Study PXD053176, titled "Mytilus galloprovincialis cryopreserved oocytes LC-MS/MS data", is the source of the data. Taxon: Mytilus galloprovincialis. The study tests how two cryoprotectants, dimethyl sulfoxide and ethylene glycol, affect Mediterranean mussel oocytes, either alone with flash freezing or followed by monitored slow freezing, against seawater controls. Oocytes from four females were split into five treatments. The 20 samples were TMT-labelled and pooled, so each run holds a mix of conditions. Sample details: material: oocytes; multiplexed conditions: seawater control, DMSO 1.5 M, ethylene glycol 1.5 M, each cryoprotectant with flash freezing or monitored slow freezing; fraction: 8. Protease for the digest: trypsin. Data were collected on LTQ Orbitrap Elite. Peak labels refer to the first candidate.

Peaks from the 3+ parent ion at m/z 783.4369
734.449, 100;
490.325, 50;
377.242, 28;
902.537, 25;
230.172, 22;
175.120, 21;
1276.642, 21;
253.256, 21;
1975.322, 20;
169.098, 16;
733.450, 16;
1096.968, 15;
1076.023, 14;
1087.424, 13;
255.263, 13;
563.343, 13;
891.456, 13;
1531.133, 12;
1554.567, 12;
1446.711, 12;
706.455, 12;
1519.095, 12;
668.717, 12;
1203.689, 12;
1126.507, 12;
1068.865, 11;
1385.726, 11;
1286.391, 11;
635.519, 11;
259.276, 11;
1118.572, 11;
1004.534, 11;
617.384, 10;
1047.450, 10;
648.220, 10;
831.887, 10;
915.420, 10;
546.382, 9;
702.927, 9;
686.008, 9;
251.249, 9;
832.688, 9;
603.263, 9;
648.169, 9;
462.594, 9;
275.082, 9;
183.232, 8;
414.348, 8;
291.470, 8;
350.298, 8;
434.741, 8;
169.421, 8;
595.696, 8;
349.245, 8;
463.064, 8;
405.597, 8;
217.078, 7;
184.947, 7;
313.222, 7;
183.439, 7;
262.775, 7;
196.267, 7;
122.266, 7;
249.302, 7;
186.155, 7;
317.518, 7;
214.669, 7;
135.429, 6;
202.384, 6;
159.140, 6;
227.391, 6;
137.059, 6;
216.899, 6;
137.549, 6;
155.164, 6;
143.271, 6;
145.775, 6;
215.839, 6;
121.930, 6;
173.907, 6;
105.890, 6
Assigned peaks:
ion	m/z
y1 +R	175.120
y5	617.384
y7 +C(cam)N	891.456
y8 +I	1004.534
y9 +N	1118.572
y11 +SA	1276.642
b1 +(tmt)-F	377.242
b2 +I	490.325
b4 +PF	734.449
b6 +PA	902.537
a1	349.245
a4	706.455
intact tag	230.172
Putative IDs: {"(tmt)-FIPFPAVASANIC(cam)NVVLMR": "near certain, 99%"}
Mods: a TMT 6/10/11-plex tag on the N-terminus and carbamidomethylation on C13
Monoisotopic mass: 2347.2748 Da
Matched intensity: 34%
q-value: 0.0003
Neutral mass: 2347.289 Da
Stretches of unproven order: P3-F4, P5-A6, V7-A8, S9-A10, C13-N14, V15-M18